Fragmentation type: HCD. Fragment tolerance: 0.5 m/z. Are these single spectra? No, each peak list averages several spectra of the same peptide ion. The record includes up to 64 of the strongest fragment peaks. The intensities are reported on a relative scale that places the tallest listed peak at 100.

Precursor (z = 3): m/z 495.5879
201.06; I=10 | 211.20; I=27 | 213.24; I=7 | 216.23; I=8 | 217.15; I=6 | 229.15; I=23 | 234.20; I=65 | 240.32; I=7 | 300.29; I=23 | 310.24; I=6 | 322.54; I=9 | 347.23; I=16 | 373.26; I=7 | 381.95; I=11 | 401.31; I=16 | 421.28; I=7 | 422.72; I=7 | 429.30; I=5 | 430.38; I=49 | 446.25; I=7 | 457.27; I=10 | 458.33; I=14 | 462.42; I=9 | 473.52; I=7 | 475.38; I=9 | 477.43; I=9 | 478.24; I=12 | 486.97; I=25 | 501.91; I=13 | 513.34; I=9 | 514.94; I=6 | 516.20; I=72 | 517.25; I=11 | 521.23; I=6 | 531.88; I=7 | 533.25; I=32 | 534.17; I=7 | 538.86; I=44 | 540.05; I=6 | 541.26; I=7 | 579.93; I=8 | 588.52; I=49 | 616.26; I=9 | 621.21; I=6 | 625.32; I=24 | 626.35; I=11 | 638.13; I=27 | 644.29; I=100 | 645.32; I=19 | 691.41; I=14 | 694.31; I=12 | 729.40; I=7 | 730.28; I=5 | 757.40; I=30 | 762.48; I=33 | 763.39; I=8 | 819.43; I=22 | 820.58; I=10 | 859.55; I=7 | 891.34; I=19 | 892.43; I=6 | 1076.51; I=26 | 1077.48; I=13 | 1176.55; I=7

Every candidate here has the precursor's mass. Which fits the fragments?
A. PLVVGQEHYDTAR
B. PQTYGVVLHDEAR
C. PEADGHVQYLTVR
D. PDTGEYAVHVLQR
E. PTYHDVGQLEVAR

A (PLVVGQEHYDTAR). For the b and y ions, the match counts are 15 for A, 2 for B, 1 for C, 3 for D and 2 for E.

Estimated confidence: firm, 99%
Fragment annotation:
347.23: y3
625.32: y5
762.48: y6
381.95: y6²⁺
891.34: y7
446.25: y7²⁺
1076.51: y9
538.86: y9²⁺
588.52: y10²⁺
638.13: y11²⁺
694.31: y12²⁺
211.20: b2
310.24: b3
229.15: y2-NH3
626.35: y5 M+1
763.39: y6 M+1
892.43: y7 M+1
1077.48: y9 M+1